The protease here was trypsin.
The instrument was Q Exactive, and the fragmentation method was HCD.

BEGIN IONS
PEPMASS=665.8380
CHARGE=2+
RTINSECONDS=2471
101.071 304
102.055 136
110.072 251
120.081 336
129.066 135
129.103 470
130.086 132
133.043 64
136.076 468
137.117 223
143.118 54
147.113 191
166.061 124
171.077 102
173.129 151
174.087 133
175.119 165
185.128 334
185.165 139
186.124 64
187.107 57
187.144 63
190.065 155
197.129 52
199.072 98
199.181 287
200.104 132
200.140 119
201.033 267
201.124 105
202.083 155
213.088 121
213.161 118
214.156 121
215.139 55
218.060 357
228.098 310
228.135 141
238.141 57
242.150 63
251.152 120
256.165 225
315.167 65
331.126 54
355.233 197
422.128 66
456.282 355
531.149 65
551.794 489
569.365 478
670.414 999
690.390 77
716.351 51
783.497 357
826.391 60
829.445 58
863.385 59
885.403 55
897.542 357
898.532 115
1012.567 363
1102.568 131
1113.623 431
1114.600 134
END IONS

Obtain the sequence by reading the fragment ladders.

The precursor ion at m/z 665.8380 carries charge 2+, so its neutral mass is 1329.661 Da.

Here is the y series, read from the C-terminus and starting from water plus a proton (19.018):
y1 185.128: +166.110 = R(+10.01)
y2 256.165: +71.037 = A
y3 355.233: +99.068 = V
y4 456.282: +101.049 = T
y5 569.365: +113.083 = L/I
y6 670.414: +101.049 = T
y7 783.497: +113.083 = L/I
y8 897.542: +114.045 = N
y9 1012.567: +115.025 = D
y10 1113.623: +101.056 = T
From the last y ion to the intact peptide (MH+): 217.05 = tentatively C(+57.02) + G, order unknown

Result: [gap 217.05]TDNLTLTVAR[Label:13C(6)15N(4)], incomplete where a mass is shown. Each L may be isoleucine.

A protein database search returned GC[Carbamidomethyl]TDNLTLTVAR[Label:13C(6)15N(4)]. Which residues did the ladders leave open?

- GC[Carbamidomethyl]: calculated 217.052, observed 217.05
Total: 1329.659 Da calculated, 1329.661 Da from the precursor.

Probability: 99%
Fragment ions: 133.043 is imm C(cam); 185.128 is y1; 190.065 is a2; 218.060 is b2; 256.165 is y2; 331.126 is internal TDN; 355.233 is y3; 456.282 is y4; 531.149 is b5-NH3; 569.365 is y5; 670.414 is y6; 783.497 is y7; 897.542 is y8; 1012.567 is y9; 1113.623 is y10